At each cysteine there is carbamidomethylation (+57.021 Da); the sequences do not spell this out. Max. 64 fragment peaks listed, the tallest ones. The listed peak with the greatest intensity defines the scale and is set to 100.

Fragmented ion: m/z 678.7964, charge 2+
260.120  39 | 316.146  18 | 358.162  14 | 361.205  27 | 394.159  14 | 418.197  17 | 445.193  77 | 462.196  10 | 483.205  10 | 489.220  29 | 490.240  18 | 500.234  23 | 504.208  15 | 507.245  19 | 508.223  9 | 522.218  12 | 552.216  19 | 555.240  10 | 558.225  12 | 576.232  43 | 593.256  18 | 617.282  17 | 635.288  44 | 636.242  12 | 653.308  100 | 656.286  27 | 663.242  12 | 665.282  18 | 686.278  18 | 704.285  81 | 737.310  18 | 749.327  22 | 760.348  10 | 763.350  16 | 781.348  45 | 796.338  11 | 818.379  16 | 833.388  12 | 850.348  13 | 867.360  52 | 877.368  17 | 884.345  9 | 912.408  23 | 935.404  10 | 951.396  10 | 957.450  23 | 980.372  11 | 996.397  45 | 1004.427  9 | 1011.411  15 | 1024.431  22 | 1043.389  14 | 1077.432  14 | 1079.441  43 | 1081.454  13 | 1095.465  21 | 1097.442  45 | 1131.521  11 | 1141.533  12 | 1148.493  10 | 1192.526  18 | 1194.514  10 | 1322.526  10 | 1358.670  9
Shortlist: {"SDLEMQYETLQ": "99%"}
Formula: C57H89N13O23S
Precursor mass error: -9.8 ppm
Share of listed intensity explained: 49%
Protein: Keratin, type I cytoskeletal 9 (KRT9, P35527)
Position in protein: 272-282
Organism: Homo sapiens
Observed mass: 1355.578 Da
Peak labels:
316.15 → b3
358.16 → DLE internal
361.21 → y3
394.16 → YET internal
445.19 → b4
507.25 → YETL internal
522.22 → QYET internal
558.23 → b5-H2O
576.23 → b5
653.31 → y5
686.28 → b6-H2O
704.29 → b6
763.35 → y6-H2O
867.36 → b7
912.41 → y7
996.40 → b8
1024.43 → y8-NH3
1079.44 → b9-H2O
1097.44 → b9
1192.53 → b10-H2O

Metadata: The protease used was trypsin. The instrument in this experiment was timsTOF Pro.